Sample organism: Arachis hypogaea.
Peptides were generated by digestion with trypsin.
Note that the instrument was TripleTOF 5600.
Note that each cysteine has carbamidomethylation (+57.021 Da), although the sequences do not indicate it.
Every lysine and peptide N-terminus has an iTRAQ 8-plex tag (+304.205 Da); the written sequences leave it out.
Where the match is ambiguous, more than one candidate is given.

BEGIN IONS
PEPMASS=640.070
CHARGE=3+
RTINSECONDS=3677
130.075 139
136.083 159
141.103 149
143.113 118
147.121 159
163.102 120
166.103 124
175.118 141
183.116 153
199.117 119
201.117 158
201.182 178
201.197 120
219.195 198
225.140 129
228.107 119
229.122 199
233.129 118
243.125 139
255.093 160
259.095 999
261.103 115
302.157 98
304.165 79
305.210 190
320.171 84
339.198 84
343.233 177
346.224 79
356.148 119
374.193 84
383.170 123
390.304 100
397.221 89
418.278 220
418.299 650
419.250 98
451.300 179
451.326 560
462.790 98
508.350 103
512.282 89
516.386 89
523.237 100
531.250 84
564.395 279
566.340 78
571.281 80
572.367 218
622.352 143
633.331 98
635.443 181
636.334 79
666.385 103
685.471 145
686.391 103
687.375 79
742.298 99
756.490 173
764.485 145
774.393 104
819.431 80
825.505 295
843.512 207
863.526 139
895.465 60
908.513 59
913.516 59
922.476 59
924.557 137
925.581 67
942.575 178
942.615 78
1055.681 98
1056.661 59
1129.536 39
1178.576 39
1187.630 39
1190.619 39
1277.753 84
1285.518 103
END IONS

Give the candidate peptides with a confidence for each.
LPGLASVIVEALK
Match confidence: confident, 99%

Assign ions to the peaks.
390.304 is a(1) | 418.299 is b(1) | 451.326 is y(1) | 564.395 is y(2) | 572.367 is b(3) | 635.443 is y(3) | 756.490 is b(5) | 764.485 is y(4) | 825.505 is b(6)-18 | 843.512 is b(6) | 942.575 is b(7) | 1055.681 is b(8)